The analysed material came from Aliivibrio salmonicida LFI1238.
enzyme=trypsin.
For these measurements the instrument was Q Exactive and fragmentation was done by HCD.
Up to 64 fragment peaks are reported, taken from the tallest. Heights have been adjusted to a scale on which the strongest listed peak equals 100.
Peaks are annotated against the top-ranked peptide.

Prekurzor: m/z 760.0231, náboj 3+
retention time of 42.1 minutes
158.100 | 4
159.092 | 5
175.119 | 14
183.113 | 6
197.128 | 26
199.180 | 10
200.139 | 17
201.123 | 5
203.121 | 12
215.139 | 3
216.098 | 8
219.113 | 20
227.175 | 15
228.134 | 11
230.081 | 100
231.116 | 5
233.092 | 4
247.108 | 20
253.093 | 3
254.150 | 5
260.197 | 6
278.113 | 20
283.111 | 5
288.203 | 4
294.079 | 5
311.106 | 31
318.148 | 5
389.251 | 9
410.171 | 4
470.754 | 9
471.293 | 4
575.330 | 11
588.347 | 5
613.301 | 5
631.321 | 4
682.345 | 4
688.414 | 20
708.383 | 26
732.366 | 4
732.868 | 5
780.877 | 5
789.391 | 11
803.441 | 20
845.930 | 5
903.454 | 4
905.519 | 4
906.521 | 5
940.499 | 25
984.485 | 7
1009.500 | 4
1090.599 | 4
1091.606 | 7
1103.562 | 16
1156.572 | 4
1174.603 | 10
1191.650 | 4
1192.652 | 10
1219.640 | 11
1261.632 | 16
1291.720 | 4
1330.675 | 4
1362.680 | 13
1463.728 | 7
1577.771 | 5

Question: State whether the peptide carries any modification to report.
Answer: Yes, list oxidation on M2.

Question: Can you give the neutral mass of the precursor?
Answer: The value is 2277.047 Da, the product of (m/z − 1.00728) and 3.

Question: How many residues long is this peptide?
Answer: 18 residues in total.

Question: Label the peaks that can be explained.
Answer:
175.119  y1
288.203  y2
389.251  y3
575.330  y4
688.414  y5
803.441  y6
940.499  y7
470.754  y7++
1103.562  y8
1174.603  y9
1261.632  y10
631.321  y10++
1362.680  y11
1463.728  y12
732.366  y12++
1577.771  y13
789.391  y13++
845.930  y14++
984.485  y16++
311.106  b2
780.877  y13-NH3++
247.108  b2-CH4SO
410.171  b3-CH4SO
283.111  a2
159.092  Imm-W
732.868  y12++ isotope

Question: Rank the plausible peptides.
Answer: YM[+15.9949]YNLNTTSAYHDLWTLR, 99%

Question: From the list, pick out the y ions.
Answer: y1, y2, y3, y4, y5, y6, y7, y8, y9, y10, y11, y12, y13, y14 and y16.

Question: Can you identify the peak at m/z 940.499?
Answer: Peak at m/z 940.499, assigned y7: the last 7 residues (HDLWTLR), charge 1+.

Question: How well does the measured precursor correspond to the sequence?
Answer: The m/z should be 760.0248 in theory, so the error is -2.2 ppm.

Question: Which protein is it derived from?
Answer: Exported amidase (VSAL_I1243, B6EJY1), residues 224 to 241.